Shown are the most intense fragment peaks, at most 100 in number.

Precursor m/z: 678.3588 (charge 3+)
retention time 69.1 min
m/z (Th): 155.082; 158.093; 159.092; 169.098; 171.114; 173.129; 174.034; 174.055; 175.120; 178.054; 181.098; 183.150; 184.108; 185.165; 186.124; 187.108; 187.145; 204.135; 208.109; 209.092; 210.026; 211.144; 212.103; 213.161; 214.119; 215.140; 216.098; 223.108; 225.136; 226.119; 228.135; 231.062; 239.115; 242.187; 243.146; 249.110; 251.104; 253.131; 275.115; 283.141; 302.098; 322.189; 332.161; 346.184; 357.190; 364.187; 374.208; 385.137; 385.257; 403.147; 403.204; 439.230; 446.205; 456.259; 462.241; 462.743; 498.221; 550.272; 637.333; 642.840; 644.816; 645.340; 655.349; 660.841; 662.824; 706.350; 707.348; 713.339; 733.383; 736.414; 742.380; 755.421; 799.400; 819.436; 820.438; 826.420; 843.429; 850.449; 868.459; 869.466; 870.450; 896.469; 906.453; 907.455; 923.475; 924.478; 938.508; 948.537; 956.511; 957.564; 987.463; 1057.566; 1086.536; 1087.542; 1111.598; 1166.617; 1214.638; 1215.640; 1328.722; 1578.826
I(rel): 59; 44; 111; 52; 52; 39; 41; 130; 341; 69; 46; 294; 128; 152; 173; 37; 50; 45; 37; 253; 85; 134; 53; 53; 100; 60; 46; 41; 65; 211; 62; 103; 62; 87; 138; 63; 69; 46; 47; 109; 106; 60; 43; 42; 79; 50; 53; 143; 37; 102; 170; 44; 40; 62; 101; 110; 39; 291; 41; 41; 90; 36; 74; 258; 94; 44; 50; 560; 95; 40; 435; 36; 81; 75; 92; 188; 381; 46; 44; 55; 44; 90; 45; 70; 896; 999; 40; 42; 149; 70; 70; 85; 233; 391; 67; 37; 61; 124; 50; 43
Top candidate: NKNVSYLKYPIYFGGNR
Chance of being right: 0.99
PTMs: none
Molecular formula: C95H141N25O25
Monoisotopic mass: 2032.0530 Da
Precursor error: +0.7 ppm
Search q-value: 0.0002
From protein: Cytochrome f (petA, P23577)
Location: 169-185
Stretches of unproven order: N1-K2, S5-Y6, G15-N16
Fragment assignments: 924.478 = y8 M+1, 923.475 = y8, 713.339 = y6, 175.120 = y1, 550.272 = y5, 1086.536 = y9, 226.119 = b2-NH3, 826.420 = y7, 403.204 = y4, 243.146 = b2, 462.743 = y8^2 M+1, 462.241 = y8^2, 357.190 = b3, 819.436 = b7, 225.136 = b2-H2O, 456.259 = b4, 1214.638 = y10, 374.208 = int YPI, 364.187 = int SYL, 906.453 = y8-NH3, 158.093 = y1-NH3, 439.230 = b4-NH3, 706.350 = b6, 346.184 = y3

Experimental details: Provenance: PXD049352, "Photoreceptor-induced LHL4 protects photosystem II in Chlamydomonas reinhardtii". The sample was prepared from Chlamydomonas reinhardtii. Digestion of the proteins employed trypsin. Which instrument? Orbitrap Exploris 480.